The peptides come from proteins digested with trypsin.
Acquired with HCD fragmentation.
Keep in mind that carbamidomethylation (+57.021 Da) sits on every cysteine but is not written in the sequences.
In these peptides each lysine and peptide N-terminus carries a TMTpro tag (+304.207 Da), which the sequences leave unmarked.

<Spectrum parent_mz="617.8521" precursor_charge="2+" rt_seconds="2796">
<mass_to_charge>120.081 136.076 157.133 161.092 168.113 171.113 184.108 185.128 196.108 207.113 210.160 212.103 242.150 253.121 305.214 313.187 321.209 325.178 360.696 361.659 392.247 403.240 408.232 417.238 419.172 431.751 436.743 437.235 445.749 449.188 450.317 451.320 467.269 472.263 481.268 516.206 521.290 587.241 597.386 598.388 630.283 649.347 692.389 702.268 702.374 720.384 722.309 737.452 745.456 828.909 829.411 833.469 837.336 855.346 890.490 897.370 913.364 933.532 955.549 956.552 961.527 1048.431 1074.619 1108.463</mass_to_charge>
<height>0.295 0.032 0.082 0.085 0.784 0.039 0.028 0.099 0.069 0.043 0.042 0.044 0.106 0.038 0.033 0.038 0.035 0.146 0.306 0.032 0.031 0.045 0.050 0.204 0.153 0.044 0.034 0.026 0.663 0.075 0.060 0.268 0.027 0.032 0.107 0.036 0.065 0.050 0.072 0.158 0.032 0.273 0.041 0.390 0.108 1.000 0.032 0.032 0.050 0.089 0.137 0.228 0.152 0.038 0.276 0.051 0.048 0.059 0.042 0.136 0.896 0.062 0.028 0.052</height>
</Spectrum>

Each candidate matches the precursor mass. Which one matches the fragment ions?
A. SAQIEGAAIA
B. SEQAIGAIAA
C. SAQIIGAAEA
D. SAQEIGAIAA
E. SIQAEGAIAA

SEQAIGAIAA (B). A count of matched b and y ions gives 4 for A, 9 for B, 1 for C, 7 for D and 6 for E.

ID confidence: 0.99
Labelled peaks: 161.092 = y2 | 242.150 = int. AIG | 305.214 = cleaved tag | 313.187 = int. QAI | 392.247 = b1 | 521.290 = b2 | 649.347 = b3 | 692.389 = a4 | 702.374 = b4-H2O | 720.384 = b4 | 833.469 = b5 | 890.490 = b6 | 933.532 = a7 | 961.527 = b7 | 1074.619 = b8